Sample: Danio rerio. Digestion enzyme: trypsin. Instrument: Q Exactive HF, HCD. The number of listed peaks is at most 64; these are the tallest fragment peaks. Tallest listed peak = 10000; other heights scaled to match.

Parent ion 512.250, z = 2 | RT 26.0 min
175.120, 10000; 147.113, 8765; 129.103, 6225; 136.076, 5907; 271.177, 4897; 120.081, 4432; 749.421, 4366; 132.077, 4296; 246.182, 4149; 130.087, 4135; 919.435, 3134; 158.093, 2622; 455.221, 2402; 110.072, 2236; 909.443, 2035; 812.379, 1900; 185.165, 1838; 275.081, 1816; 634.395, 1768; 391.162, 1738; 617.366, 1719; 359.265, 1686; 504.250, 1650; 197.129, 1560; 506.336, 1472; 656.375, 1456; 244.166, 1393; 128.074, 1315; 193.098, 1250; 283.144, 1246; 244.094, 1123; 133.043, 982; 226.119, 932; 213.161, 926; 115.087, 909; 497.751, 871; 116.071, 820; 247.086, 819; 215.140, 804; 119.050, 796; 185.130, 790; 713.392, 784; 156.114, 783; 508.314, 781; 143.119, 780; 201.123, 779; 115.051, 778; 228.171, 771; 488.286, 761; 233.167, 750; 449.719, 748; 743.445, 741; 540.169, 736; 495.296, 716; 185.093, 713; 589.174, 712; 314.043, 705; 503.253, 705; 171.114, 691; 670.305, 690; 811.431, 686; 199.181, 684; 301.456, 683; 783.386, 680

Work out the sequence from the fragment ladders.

A precursor at m/z 512.250 with charge 2+ means a neutral mass of 1022.485 Da.

Starting from water plus a proton (19.018), the y series reads from the C-terminus:
y1 147.113: +128.095 = K
y2 246.182: +99.069 = V
y3 359.265: +113.083 = L/I
y4 506.336: +147.071 = F
y5 634.395: +128.059 = Q
y6 749.421: +115.026 = D
y7 909.443: +160.022 = C(+57.02)
From the last y ion up to MH+: 114.05 = N

NC(cam)DQFLVK matches; calculated mass 1022.486 Da. The masses do not tell L from I, so that choice is not read from the ladders.

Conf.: very strong
Assigned peaks:
y1: 147.113
y1-H2O: 129.103
imm(F): 120.081
y6: 749.421
y2: 246.182
y1-NH3: 130.087
y7: 909.443
b2: 275.081
y5: 634.395
int(DQF): 391.162
y5-NH3: 617.366
y3: 359.265
int(DQFL): 504.250
y4: 506.336
imm(C(cam)): 133.043
a2: 247.086
y2-H2O: 228.171
int(QFLV): 488.286
precursor-H2O²⁺: 503.253